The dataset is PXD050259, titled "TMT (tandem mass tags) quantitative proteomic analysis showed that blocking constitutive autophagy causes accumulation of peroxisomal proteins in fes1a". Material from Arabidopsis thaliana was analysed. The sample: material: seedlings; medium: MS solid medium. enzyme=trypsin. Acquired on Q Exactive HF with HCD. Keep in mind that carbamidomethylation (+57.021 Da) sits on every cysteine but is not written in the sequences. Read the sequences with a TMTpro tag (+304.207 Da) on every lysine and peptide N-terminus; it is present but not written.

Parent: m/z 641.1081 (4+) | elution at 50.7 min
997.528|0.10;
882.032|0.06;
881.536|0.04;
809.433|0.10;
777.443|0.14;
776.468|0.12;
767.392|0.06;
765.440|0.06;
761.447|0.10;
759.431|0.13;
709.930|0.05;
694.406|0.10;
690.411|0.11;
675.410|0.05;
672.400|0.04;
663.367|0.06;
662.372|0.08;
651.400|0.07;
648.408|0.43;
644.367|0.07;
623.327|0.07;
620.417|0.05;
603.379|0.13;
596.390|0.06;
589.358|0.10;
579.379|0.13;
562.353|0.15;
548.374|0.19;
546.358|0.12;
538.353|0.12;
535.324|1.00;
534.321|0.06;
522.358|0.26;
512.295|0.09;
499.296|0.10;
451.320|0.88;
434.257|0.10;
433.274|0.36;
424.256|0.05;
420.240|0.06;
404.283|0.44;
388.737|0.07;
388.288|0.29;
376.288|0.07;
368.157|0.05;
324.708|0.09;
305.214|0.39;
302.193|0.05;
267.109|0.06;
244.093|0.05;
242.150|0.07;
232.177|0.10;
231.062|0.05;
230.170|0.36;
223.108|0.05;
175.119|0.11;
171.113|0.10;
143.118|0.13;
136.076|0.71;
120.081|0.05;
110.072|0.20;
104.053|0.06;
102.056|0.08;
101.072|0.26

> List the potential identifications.
1. VMIQAADDSKENEAK (very high, 99%)

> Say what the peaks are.
| m/z | ion |
|---|---|
| 535.324 | b2 |
| 451.320 | y1 |
| 404.283 | b1 |
| 648.408 | b3 |
| 305.214 | intact tag |
| 101.072 | imm(Q) |
| 522.358 | y2 |
| 776.468 | b4 |
| 102.056 | imm(E) |
| 376.288 | a1 |
| 651.400 | y3 |
| 104.053 | imm(M) |
| 765.440 | y4 |
| 620.417 | a3 |